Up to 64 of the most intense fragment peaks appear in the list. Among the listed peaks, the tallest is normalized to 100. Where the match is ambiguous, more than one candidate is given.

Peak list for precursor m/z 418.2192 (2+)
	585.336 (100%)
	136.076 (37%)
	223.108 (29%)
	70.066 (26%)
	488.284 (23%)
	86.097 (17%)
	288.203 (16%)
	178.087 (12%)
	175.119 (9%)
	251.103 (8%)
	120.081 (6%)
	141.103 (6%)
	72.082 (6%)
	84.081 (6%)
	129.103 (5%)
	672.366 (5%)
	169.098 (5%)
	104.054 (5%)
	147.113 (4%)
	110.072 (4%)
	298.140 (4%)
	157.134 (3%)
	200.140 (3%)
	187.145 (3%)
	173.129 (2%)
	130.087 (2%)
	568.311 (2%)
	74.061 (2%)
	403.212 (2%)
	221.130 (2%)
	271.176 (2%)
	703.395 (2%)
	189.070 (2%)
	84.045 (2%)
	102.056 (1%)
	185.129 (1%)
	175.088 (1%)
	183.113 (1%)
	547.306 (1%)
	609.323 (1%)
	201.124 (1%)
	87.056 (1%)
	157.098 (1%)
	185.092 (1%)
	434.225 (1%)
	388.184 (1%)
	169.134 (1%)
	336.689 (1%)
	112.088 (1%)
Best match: YSPAEIR
Confidence: very likely, 95%
Other possibilities: none close
Explained intensity: 78%
Bond coverage: 5 of 6
Protein's organism: Sordaria macrospora
Neutral mass: 834.424 Da
Order taken from the database: A4-E5
Explained peaks: 175.119 -> y1 +R | 288.203 -> y2 +I | 488.284 -> y4 +AE | 585.336 -> y5 +P | 672.366 -> y6 +S | 336.689 -> y6++ | 251.103 -> b2 +YS | 271.176 -> y2-NH3 | 568.311 -> y5-NH3 | 223.108 -> a2 | 141.103 -> internal-PA-CO | 157.098 -> internal-SP-CO | 169.098 -> internal-PA | 185.092 -> internal-SP | 298.140 -> internal-PAE | 70.066 -> Imm-P | 84.045 -> Imm-E-H2O | 86.097 -> Imm-L/I | 102.056 -> Imm-E | 112.088 -> Imm-R-NH3 | 136.076 -> Imm-Y

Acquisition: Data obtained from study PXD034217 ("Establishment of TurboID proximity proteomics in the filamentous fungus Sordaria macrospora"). The sample comes from Sordaria macrospora. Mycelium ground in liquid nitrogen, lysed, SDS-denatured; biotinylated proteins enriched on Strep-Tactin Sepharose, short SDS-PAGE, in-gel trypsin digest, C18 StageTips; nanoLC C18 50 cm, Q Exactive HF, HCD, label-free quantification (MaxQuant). Sample details: material: mycelium; medium: Sordaria Westergaard's medium with 50 nM biotin and 40 mg/L arginine; time: 4 days growth; treatment: biotin boost 10 µM, 30 min; extract: biotin affinity purification (Strep-Tactin). Proteins were digested with trypsin. Spectra from Q Exactive HF. Where isotope peaks gave a fragment's charge, it was converted to its singly charged m/z.